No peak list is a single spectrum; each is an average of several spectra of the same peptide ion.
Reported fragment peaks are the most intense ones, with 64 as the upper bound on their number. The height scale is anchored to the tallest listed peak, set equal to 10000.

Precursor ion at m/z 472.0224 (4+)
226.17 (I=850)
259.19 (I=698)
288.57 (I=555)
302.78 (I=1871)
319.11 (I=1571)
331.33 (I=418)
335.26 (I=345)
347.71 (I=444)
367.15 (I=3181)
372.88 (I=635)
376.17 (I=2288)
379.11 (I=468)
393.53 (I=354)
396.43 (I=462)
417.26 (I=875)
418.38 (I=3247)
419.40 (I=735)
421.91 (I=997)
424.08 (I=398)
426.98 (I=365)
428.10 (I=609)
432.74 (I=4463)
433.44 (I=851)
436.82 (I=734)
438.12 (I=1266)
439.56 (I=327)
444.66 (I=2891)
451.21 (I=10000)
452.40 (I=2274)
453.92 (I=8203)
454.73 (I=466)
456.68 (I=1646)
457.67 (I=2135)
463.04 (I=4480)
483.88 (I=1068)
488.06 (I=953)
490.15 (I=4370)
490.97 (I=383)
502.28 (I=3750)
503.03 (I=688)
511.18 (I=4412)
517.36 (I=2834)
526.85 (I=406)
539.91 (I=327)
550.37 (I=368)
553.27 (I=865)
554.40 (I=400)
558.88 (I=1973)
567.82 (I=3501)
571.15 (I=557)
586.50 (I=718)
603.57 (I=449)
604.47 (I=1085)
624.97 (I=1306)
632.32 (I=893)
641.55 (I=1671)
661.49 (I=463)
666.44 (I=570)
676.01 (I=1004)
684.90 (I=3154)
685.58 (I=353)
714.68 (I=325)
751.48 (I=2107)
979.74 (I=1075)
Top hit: [iTRAQ8plex]-IVSFLDPDGWK[iTRAQ8plex]
Probability correct: 0.99
Theoretical neutral mass: 1884.0607 Da; Matched intensity: 58%; Backbone bonds with an ion: 9 of 10; Organism: Arabidopsis thaliana
Ions assigned:
226.17 y1++
347.71 y3++
418.38 b1
419.40 b1 iso1
432.74 b5++
451.21 y1
452.40 y1 iso1
453.92 y5++
490.15 b6++
511.18 y6++
517.36 b2
558.88 y7-H2O++
567.82 y7++
604.47 b3
624.97 b9++
632.32 y8-H2O++
641.55 y8++
676.01 y9-H2O++
684.90 y9++
751.48 b4
979.74 b6

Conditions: Organism(s): Arabidopsis thaliana. MS2 fragmentation method: CID. Expect fragment mass errors of up to 0.5 m/z.